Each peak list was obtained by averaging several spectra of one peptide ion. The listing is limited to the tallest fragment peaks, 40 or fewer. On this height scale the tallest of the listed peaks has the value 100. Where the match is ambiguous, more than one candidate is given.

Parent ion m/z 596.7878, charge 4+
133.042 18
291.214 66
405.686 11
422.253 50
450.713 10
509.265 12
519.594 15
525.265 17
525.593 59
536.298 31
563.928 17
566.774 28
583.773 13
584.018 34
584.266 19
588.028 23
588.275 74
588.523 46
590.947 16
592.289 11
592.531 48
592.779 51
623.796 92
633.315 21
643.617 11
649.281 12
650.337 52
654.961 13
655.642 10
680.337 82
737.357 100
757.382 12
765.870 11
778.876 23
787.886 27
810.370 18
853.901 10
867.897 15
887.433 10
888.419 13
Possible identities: {"[+144.1021]-DNENK[+144.1021]QDNINTC[+57.0215]NNMK[+144.1021]": "near certain, 99%"}
Calculated mass: 2383.1222 Da
Peak assignments: immonium C(cam) at 133.042; y1 at 291.214; y5(2+) at 405.686; y2 at 422.253; b6(2+) at 509.265; y3 at 536.298; b7(2+) at 566.774; parent-18(4+) at 592.289; parent-17(4+) at 592.531; parent-17(4+) M+1 at 592.779; b8(2+) at 623.796; y4-17 at 633.315; y4 at 650.337; b9(2+) at 680.337; b10(2+) at 737.357; b11-18(2+) at 778.876; b11(2+) at 787.886; y5 at 810.370; b12(2+) at 867.897

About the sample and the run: Sample species: Plasmodium falciparum. Fragmentation by HCD.